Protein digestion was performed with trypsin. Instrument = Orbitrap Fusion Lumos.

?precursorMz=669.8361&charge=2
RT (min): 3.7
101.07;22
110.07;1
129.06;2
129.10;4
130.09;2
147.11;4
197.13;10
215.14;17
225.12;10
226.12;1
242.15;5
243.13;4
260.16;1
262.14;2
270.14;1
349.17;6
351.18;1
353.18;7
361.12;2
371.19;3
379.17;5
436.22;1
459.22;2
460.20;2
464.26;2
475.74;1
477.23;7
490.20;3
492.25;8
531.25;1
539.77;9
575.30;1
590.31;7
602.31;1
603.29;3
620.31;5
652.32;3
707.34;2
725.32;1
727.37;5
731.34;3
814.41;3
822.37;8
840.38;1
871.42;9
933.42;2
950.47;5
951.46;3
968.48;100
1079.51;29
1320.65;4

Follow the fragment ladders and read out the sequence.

For precursor m/z 669.8361 and charge 2+: neutral mass 1337.658 Da.

y series | from C-terminus | start H2O + H+ (19.018):
y1 147.11: +128.09 = K
y2 262.14: +115.03 = D
y3 349.17: +87.03 = S
y4 477.23: +128.06 = Q
y5 590.31: +113.08 = L/I
y6 727.37: +137.06 = H
y7 814.41: +87.04 = S
y8 871.42: +57.01 = G
y9 968.48: +97.06 = P
Step from the last y ion to MH+: 370.18 = an unassigned stretch

Take a proton (1.007) as the start and read the b series from the N-terminus:
b2 243.13: +242.12 = a gap that could be E + L/I, or K + N
b3 371.19: +128.06 = Q

These singly charged ions give only part of the sequence: <242.12>QPGSHLQSDK. Any L could be I.

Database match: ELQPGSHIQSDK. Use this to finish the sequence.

242.12 Da is EL, whose residues add up to 242.127.
The peptide's calculated mass is 1337.658 Da.

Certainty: very strong
Annotation:
968.48 y9+
1079.51 y10-NH3+
101.07 immonium Q
215.14 a2+
225.12 b2-H2O+
539.77 y10-H2O++
871.42 y8+
492.25 internal-PGSHI
353.18 b3-H2O+
590.31 y5+
477.23 y4+
349.17 y3+
620.31 internal-PGSHIQ
379.17 internal-PGSH
727.37 y6+
242.15 internal-LQ
950.47 y9-H2O+
243.13 b2+
147.11 y1+
129.10 y1-H2O+
814.41 y7+
371.19 b3+
951.46 y9-NH3+
731.34 b7-H2O+
262.14 y2+
460.20 y4-NH3+
130.09 y1-NH3+
459.22 y4-H2O+
110.07 immonium H
475.74 y9-H2O++
436.22 y8++